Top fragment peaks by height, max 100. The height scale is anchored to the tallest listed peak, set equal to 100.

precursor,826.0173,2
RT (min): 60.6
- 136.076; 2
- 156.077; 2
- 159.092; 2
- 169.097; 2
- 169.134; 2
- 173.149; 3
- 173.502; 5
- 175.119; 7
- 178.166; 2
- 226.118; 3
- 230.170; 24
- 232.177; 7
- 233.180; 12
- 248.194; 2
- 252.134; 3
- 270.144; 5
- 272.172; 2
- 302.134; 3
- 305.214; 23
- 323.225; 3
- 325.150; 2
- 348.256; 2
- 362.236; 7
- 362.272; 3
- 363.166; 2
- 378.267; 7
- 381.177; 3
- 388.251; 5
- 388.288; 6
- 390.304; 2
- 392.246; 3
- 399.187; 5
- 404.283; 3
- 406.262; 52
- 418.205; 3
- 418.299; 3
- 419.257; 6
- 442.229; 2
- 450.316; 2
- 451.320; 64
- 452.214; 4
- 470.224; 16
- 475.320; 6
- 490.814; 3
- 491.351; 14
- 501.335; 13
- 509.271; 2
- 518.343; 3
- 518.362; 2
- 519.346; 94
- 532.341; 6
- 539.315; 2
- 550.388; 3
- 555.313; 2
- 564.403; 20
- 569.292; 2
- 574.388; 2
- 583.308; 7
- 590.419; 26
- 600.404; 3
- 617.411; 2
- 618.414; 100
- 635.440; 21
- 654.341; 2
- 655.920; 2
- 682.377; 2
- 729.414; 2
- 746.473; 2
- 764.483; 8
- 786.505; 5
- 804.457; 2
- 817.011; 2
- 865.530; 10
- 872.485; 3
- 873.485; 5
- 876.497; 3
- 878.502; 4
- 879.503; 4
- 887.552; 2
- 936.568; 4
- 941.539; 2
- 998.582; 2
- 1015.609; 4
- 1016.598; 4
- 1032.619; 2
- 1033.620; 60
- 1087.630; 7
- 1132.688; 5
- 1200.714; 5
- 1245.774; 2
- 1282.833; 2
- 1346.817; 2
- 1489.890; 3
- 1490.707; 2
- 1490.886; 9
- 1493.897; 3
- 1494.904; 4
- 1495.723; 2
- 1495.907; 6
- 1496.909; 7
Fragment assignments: 618.414 is b3, 519.346 is b2, 451.320 is y1, 1033.620 is y7, 406.262 is b1, 590.419 is a3, 305.214 is intact tag, 635.440 is y3, 564.403 is y2, 470.224 is internal-PATEA, 491.351 is a2, 501.335 is b2-H2O, 865.530 is y5, 764.483 is y4, 583.308 is internal-PATEAI, 1087.630 is b8, 378.267 is a1, 270.144 is internal-PAT, 786.505 is b5, 1132.688 is y8, 399.187 is internal-PATE, 1200.714 is b9, 1015.609 is y7-H2O, 1016.598 is b7, 936.568 is y6, 252.134 is internal-PAT-H2O, 302.134 is internal-ATE, 600.404 is b3-H2O, 169.097 is internal-PA, 817.011 is prec-H2O^2, 1245.774 is y9, 887.552 is b6, 746.473 is y4-H2O, 998.582 is b7-H2O
Candidate: [+304.2071]-TLVPATEAIK[+304.2071] [almost certain, 99%]
Monoisotopic mass: 1650.0213 Da; Precursor mass error: -0.8 ppm; Matched intensity: 71%; Bond coverage: 9 of 9; From protein: Prosaposin (Psap, P10960); Protein positions: 280-289; Precursor neutral mass: 1650.020 Da; Residues whose order the peaks leave open: none

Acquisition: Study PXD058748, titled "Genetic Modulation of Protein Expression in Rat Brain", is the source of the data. Organism(s): Rattus norvegicus. The proteins were cleaved with trypsin. Instrument and fragmentation method: Orbitrap Fusion, HCD.